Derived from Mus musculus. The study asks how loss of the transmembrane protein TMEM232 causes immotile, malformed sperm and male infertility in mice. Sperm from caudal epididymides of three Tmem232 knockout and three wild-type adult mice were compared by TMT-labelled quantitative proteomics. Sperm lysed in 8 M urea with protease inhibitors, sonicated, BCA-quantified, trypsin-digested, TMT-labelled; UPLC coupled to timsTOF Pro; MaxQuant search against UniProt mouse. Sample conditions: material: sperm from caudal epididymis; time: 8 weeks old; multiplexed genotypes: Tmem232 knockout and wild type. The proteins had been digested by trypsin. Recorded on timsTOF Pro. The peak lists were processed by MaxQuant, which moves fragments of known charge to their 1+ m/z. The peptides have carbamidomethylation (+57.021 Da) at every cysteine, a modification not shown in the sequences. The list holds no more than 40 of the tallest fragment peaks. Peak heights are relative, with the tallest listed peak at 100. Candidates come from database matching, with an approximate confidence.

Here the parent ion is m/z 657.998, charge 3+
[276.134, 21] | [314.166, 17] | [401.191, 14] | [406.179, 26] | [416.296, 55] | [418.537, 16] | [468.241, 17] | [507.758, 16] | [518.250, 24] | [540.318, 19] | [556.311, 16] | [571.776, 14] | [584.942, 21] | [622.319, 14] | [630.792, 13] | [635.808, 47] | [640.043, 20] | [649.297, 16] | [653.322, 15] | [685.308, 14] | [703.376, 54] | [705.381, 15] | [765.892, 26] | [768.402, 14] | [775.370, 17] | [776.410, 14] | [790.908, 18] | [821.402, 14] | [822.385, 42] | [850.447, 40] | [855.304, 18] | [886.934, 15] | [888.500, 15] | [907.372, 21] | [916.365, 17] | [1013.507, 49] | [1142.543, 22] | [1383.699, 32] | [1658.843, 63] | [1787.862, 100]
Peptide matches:
  ALEQFLQEYFDGN[Deamidated]LKR 98%
Molecular formula: C90H134N22O28 | Monoisotopic mass: 1970.9738 Da | Share of listed intensity explained: 54% | Order not shown by the fragments: A1-L2, D11-N13, L14-R16
Fragment annotation: [(416.296, "y3"), (703.376, "y6"), (850.447, "y7"), (1013.507, "y8"), (1142.543, "y9"), (571.776, "y9(2+)"), (635.808, "y10(2+)"), (1383.699, "y11"), (765.892, "y12(2+)"), (1658.843, "y13"), (1787.862, "y14"), (314.166, "b3"), (821.402, "y13-NH3(2+)"), (276.134, "int QF")]